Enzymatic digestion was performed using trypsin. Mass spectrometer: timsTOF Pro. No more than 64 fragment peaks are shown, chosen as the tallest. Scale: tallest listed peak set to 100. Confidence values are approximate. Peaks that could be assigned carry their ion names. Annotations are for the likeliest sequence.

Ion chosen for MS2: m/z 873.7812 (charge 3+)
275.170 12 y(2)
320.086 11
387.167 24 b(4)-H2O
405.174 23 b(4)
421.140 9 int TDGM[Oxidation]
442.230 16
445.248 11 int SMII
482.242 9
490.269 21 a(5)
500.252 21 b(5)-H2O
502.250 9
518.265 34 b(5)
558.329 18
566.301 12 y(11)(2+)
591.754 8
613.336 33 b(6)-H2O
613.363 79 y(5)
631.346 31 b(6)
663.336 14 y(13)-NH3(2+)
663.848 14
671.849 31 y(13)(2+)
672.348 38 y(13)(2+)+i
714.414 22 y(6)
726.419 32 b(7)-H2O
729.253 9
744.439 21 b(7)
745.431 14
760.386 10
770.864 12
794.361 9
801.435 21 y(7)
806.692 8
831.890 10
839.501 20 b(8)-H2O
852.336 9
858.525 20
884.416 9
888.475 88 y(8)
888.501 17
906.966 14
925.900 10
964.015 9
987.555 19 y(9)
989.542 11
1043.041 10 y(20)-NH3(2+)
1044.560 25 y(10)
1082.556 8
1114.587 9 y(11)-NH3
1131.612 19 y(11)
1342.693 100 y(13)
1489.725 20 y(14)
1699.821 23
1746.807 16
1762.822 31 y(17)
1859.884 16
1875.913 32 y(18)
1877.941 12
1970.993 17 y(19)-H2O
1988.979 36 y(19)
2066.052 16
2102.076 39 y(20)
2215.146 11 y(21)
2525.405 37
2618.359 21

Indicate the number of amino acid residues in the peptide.
Length: 25 residues.

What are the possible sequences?
SVSMIILLTDGM[Oxidation]PNSGVSSTPQIQK - firm

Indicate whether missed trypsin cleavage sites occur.
There are none.